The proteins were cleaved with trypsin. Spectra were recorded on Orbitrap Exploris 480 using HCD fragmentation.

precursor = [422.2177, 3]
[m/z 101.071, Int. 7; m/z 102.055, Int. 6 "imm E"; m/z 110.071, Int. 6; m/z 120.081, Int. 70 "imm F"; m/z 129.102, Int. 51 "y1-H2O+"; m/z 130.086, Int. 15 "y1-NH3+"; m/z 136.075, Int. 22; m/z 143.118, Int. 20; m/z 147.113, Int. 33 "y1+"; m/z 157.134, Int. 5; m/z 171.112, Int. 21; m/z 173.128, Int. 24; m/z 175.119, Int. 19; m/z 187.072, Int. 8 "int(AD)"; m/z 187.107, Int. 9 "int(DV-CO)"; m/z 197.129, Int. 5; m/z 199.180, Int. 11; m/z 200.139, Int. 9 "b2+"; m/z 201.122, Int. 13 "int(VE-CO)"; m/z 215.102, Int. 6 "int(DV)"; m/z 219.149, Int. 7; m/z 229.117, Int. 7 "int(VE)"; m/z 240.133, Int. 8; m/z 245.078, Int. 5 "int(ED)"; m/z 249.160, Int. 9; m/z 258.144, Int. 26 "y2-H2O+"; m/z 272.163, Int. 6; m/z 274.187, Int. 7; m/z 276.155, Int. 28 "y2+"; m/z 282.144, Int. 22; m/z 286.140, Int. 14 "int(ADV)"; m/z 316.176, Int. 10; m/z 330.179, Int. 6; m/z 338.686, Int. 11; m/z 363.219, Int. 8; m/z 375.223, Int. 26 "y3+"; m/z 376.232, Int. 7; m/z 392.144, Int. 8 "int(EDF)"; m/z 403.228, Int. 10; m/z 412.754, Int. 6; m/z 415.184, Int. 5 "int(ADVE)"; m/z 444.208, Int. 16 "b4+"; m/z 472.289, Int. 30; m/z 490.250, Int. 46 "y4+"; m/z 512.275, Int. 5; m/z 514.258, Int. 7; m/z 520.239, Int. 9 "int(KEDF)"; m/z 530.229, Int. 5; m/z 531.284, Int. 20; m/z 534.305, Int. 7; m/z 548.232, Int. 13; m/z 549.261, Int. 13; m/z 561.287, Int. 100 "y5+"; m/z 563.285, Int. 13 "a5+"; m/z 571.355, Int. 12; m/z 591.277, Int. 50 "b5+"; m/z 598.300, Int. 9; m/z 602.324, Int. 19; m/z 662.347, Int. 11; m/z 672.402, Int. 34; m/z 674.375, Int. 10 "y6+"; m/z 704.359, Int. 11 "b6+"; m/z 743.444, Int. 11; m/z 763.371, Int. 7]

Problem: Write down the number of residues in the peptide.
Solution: The peptide is 11 residues long.

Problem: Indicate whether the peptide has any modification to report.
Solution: No.

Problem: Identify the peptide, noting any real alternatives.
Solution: AKEDFLADVEK
ID confidence: firm, 99%
Probable second peptide in the scan: KDGFTLAQEVR (3+), giving y1+ 175.119, y2+ 274.187, y3+ 403.228, y4+ 531.284, y5+ 602.324, b6+ 662.347